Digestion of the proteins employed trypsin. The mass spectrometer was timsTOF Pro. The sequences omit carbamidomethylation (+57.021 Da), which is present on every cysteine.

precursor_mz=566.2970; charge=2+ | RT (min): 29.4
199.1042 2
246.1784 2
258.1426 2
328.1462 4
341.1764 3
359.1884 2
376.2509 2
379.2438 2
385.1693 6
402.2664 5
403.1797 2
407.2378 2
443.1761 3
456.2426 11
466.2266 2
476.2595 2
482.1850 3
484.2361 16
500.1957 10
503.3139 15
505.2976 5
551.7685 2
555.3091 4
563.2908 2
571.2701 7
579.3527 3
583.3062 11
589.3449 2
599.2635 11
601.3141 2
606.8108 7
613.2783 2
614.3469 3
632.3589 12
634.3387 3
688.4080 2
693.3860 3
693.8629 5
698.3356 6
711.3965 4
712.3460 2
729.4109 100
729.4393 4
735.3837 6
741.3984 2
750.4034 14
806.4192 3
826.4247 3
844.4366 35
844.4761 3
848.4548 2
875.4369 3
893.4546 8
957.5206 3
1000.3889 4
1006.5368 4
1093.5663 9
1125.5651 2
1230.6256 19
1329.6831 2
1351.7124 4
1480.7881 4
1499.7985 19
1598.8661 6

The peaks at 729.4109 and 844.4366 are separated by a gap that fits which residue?
The gap is 115.0257, which matches aspartate (D), residue mass 115.0269.

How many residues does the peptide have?
Residue count: 11.

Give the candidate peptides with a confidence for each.
SSIDPETGVVK (almost certain, 99%)

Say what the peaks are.
729.4109 (y7); 844.4366 (y8); 484.2361 (int(PETGV)); 503.3139 (y5); 632.3589 (y6); 583.3062 (int(PETGVV)); 385.1693 (b4-H2O); 402.2664 (y4); 328.1462 (int(PET)); 711.3965 (y7-H2O); 957.5206 (y9); 614.3469 (y6-H2O); 826.4247 (y8-H2O); 443.1761 (int(DPET)); 246.1784 (y2); 403.1797 (b4); 258.1426 (int(TGV))

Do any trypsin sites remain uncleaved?
No missed cleavages.